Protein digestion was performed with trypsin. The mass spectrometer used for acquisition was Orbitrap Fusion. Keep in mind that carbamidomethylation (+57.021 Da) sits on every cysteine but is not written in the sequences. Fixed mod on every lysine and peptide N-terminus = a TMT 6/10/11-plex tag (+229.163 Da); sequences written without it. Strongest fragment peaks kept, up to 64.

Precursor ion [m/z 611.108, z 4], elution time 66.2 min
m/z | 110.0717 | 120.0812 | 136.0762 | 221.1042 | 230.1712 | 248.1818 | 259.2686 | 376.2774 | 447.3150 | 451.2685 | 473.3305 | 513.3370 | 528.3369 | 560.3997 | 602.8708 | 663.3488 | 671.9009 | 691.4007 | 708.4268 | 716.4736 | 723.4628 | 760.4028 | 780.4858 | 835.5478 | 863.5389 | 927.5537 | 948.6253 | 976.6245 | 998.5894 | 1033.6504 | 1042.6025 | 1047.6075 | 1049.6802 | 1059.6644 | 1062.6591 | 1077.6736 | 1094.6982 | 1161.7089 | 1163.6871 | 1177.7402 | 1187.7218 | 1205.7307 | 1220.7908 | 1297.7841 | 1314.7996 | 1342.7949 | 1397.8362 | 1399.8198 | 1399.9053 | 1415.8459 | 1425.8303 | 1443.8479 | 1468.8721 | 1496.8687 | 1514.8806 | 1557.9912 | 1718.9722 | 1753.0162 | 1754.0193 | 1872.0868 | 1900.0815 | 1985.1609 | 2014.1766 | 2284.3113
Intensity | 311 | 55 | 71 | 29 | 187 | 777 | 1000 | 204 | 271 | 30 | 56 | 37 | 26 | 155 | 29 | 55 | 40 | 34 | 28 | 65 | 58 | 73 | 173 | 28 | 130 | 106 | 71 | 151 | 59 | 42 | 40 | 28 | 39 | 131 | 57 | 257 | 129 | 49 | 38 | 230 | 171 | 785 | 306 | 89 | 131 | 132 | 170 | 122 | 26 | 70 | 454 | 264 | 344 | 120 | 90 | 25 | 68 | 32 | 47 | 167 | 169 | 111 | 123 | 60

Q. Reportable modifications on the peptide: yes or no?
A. None to report.

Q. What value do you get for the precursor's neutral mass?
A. Multiplying (m/z − 1.00728) by 4 gives a neutral mass of 2440.403 Da.

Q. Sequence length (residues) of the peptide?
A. 15 amino acid residues.

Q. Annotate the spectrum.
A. y1 +K 376.2774; y2 +A 447.3150; y3 +L 560.3997; y4 +Y 723.4628; y5 +G 780.4858; y6 +F 927.5537; y7 +A 998.5894; b2 +KE 716.4736; b3 +F 863.5389; b4 +I 976.6245; b5 +T 1077.6736; b6 +Q 1205.7307; b7 +H 1342.7949; b7²⁺ 671.9009; b8 +T 1443.8479; b9 +A 1514.8806; b11 +FG 1718.9722; b5-H2O 1059.6644; b6-H2O 1187.7218; b8-H2O 1425.8303; b9-H2O 1496.8687; a3 835.5478; a5 1049.6802; a6 1177.7402; a7 1314.7996; a8 1415.8459; immonium H 110.0717; immonium F 120.0812; immonium Y 136.0762; intact tag 230.1712

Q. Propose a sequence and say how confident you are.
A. KEFITQHTAFGYLAK
Reliability: 99%

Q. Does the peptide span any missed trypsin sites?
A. n = 1; after K1.

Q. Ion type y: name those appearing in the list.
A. y1, y2, y3, y4, y5, y6 and y7.

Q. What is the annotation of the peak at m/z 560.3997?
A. The peak at m/z 560.3997 is assigned to y3, which represents the last 3 residues (LAK), charge 1+.

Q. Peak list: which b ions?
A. b2, b3, b4, b5, b6, b7, b8, b9 and b11.